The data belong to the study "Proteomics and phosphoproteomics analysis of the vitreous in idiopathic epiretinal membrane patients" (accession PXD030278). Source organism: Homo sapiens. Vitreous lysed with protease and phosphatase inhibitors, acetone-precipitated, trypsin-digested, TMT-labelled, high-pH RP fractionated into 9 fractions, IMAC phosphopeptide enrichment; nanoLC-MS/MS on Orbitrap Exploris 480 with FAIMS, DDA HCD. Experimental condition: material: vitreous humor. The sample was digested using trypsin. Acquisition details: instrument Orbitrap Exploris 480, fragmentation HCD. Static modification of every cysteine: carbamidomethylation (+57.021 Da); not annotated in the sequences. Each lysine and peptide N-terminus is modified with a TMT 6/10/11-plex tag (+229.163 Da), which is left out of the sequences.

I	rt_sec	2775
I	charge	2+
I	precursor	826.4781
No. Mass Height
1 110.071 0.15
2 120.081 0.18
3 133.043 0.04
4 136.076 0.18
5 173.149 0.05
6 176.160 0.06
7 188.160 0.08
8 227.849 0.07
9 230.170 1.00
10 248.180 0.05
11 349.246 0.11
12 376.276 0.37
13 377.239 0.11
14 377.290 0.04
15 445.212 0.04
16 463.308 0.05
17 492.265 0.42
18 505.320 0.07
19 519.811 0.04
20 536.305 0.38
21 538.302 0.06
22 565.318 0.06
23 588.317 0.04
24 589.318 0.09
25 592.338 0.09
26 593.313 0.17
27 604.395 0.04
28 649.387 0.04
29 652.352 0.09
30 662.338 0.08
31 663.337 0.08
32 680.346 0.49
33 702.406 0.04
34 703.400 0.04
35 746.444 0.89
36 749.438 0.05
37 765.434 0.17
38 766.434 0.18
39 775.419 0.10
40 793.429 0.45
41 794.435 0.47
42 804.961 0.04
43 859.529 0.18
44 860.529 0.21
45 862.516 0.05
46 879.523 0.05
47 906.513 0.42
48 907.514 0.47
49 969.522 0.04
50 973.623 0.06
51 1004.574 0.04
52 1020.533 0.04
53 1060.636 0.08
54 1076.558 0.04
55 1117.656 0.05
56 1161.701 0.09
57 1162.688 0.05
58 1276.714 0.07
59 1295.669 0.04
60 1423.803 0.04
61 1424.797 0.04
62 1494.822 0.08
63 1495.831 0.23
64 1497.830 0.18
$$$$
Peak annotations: 230.17 (cleaved tag) | 746.44 (y(4)) | 680.35 (b(4)) | 907.51 (b(6) isotope) | 793.43 (b(5)) | 906.51 (b(6)) | 492.27 (b(2)) | 536.31 (y(2)) | 376.28 (y(1)) | 120.08 (imm(F)) | 859.53 (y(5)) | 765.43 (a(5)) | 593.31 (b(3)) | 377.24 (b(1)) | 349.25 (a(1)) | 775.42 (b(5)-H2O) | 652.35 (a(4)) | 662.34 (b(4)-H2O) | 565.32 (a(3)) | 133.04 (imm(C(cam))) | 649.39 (y(3))
Best candidate: FDTSILPICK
Reliability: firm
Runners-up: -
Elemental formula: C70[13C]8H128N14[15N]2O20S
Monoisotopic mass: 1650.9421 Da
Precursor error: -0.2 ppm
Cleavages seen: 9 of 9
Residues whose order the peaks leave open: none